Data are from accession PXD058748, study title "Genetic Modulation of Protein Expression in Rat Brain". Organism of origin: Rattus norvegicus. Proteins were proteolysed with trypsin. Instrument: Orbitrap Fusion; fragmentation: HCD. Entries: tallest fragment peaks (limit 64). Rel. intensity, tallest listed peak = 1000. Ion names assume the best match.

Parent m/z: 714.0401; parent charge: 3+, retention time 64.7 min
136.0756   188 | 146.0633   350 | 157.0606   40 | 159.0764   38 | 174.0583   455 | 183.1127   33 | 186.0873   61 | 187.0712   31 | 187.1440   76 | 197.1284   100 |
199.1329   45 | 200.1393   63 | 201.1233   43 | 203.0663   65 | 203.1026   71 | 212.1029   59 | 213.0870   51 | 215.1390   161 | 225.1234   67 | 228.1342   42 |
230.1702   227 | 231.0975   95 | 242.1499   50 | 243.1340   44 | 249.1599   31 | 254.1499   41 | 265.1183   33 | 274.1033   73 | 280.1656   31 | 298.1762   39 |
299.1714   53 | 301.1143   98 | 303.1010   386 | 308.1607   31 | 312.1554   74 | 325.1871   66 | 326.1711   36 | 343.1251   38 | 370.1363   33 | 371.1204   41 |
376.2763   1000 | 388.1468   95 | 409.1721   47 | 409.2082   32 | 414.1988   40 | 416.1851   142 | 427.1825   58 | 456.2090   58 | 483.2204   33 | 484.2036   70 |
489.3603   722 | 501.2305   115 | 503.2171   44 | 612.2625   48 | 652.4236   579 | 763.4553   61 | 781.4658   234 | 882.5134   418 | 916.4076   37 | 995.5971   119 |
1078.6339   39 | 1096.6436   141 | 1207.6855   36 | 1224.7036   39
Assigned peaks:
- immonium Y, 136.0756
- a1, 146.0633
- int DA-CO, 159.0764
- b1, 174.0583
- int LS-H2O, 183.1127
- int AN, 186.0873
- int DA, 187.0712
- int TL-CO, 187.1440
- int TL-H2O, 197.1284
- int NL-CO, 200.1393
- int LS, 201.1233
- int SD, 203.0663
- int TE-CO, 203.1026
- int TE-H2O, 213.0870
- int TL, 215.1390
- int EL-H2O, 225.1234
- int NL, 228.1342
- tag ion, 230.1702
- int TE, 231.0975
- int LQ, 242.1499
- int EL, 243.1340
- int SDA, 274.1033
- int ANL, 299.1714
- int DAN, 301.1143
- b2, 303.1010
- y1, 376.2763
- int SDAN, 388.1468
- int DANL, 414.1988
- b3, 416.1851
- y2, 489.3603
- b4, 503.2171
- y3, 652.4236
- y4-H2O, 763.4553
- y4, 781.4658
- y5, 882.5134
- b8, 916.4076
- y6, 995.5971
- y7-H2O, 1078.6339
- y7, 1096.6436
- y8-NH3, 1207.6855
- y8, 1224.7036
Putative peptide: (ac)-MELSDANLQTLTEYLK(tmt) (prob. 0.99)
Elemental formula: C91[13C]4H155N20[15N]O32S; Theoretical neutral mass: 2139.0972 Da; Precursor error: +0.6 ppm; Share of listed intensity explained: 86%; Bond coverage: 12 of 15; From protein: Exportin-2 (Cse1l, A0ABK0L107); Precursor neutral mass: 2139.098 Da; Order not fixed by the main ion series: D5-L8